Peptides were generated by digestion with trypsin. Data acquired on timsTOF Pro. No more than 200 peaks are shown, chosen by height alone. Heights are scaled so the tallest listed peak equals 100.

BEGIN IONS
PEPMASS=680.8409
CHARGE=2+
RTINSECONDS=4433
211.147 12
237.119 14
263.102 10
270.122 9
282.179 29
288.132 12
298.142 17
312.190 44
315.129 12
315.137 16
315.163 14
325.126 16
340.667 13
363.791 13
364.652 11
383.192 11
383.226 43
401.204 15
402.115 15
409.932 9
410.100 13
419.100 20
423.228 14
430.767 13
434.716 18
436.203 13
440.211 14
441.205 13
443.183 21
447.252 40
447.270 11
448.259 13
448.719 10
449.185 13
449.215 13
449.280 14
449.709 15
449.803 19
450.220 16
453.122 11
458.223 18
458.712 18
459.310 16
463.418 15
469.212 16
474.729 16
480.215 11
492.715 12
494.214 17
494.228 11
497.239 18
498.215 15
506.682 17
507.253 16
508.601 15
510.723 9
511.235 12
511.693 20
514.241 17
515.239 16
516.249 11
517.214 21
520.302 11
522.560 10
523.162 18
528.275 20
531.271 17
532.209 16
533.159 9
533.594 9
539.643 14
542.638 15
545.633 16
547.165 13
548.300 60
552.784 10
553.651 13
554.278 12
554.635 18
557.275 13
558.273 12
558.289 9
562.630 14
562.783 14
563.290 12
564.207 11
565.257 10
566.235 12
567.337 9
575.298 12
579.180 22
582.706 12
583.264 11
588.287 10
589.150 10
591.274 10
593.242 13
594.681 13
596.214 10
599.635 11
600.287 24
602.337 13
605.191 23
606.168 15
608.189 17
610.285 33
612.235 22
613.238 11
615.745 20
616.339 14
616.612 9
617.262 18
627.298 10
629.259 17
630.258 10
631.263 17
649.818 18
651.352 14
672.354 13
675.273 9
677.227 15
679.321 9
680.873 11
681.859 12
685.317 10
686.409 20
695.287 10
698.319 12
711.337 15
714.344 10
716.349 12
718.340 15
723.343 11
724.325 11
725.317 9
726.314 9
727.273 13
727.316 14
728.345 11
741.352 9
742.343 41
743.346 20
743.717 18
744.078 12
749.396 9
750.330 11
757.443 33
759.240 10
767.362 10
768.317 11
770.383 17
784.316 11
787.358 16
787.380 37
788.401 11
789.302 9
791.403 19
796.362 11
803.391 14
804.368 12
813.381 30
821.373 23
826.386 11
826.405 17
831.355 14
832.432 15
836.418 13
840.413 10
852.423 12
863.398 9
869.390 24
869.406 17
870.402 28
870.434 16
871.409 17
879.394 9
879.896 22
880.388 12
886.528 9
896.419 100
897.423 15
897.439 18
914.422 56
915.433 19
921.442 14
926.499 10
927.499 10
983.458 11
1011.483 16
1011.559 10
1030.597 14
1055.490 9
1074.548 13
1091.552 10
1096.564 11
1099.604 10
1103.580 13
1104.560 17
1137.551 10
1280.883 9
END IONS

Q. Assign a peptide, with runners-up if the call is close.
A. WQAQDLATPLAF
Certainty: 0.99

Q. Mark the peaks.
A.
| m/z | ion |
|---|---|
| 237.119 | y2 |
| 447.252 | y4 |
| 548.300 | y5 |
| 315.137 | b2 |
| 514.241 | b4 |
| 629.259 | b5 |
| 742.343 | b6 |
| 813.381 | b7 |
| 914.422 | b8 |
| 1011.483 | b9 |
| 612.235 | b5-17 |
| 724.325 | b6-18 |
| 725.317 | b6-17 |
| 796.362 | b7-17 |
| 896.419 | b8-18 |
| 714.344 | a6 |
| 282.179 | int(PLA) |
| 312.190 | int(TPL) |
| 383.226 | int(LATP) |
| 443.183 | int(QAQD) |
| 448.259 | y4 iso1 |
| 613.238 | b5-17 iso1 |
| 630.258 | b5 iso1 |
| 743.346 | b6 iso1 |
| 897.423 | b8-18 iso1 |
| 915.433 | b8 iso1 |